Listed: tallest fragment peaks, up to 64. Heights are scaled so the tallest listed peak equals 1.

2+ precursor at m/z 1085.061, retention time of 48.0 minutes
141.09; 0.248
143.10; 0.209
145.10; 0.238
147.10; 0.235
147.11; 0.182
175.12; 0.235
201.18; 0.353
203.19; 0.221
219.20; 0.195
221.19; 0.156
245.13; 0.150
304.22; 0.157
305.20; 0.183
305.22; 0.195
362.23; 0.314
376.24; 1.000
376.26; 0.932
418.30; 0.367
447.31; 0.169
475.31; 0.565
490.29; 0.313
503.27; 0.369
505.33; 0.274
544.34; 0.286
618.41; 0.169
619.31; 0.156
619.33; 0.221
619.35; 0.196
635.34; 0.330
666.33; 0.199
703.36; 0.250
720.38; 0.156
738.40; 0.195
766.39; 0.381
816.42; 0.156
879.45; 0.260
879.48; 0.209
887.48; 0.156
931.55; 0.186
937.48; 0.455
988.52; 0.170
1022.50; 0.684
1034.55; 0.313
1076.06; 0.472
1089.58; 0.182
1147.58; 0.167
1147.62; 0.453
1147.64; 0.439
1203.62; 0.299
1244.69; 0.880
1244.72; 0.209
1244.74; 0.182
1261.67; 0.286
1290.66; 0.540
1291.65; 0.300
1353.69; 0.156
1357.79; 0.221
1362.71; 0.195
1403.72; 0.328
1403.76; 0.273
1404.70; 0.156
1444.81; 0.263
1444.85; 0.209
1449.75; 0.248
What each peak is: y1 = 175.12, y5 = 666.33, y8 = 937.48, y10 = 1147.62, y11 = 1261.67, y12 = 1362.71, y13 = 1449.75, b1 = 362.23, b2 = 490.29, b3 = 619.33, b4 = 720.38, b7 = 1022.50, b4-NH3 = 703.36, precursor-H2O 2+ = 1076.06
Possible peptides:
1. [iTRAQ8plex]-GQETSTNPIASIFAWSR, 99%
Mods: an iTRAQ 8-plex tag on the N-terminus
Molecular formula: C89[13C]7H149N26[15N]O30
Calculated mass: 2168.1169 Da
Backbone bonds with an ion: 10 of 16
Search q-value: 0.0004
Neutral mass: 2168.107 Da
Order not shown by the fragments: P8-I9, A10-I12, F13-S16

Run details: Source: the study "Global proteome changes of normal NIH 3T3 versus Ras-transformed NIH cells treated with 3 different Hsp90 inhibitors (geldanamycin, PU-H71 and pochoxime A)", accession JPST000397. The sample comes from Mus musculus. Conditions of this sample: material: cultured fibroblast cells; time: 24 h treatment; medium: DMEM with 10% fetal bovine serum; mixed in run: normal NIH-3T3 and Ras-transformed NIH-3T3 cells treated with vehicle (DMSO), geldanamycin, PU-H71 or pochoxime A. The proteins underwent trypsin digestion. Mass spectrometer: TripleTOF 5600.